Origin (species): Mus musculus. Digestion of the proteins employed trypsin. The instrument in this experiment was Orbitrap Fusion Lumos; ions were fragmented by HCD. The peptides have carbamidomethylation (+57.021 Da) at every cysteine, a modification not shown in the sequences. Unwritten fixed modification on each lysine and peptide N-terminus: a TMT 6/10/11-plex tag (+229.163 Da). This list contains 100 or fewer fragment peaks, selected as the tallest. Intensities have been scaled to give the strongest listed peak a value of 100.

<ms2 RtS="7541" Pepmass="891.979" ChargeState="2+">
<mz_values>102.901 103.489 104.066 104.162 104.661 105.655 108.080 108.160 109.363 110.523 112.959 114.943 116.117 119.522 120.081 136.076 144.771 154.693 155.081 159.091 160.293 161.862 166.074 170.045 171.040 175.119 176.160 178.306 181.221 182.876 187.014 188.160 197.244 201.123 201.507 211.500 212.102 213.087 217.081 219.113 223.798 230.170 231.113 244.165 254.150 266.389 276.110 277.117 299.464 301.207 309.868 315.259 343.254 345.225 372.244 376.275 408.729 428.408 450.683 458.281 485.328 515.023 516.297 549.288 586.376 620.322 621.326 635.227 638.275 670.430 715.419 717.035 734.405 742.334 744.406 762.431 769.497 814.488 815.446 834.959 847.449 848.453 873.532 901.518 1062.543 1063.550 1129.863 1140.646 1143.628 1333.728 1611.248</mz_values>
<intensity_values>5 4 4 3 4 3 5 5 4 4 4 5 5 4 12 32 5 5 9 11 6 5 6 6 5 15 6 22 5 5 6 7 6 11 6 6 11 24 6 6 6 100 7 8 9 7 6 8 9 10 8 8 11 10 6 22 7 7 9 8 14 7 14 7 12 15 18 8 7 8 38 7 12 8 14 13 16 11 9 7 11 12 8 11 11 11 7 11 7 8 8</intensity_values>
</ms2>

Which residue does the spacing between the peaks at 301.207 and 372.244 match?
Gap of 71.037 observed, consistent with residue mass 71.037 for alanine (A).

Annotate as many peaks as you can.
301.21 (b1), 372.24 (b2), 485.33 (b3), 586.38 (b4), 715.42 (b5), 814.49 (b6), 901.52 (b7), 1140.65 (b10-H2O), 136.08 (imm(Y)), 230.17 (tag ion)

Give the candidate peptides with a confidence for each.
{"AALTEVSLGSIYQAM": "confident"}

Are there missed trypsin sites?
Zero missed sites.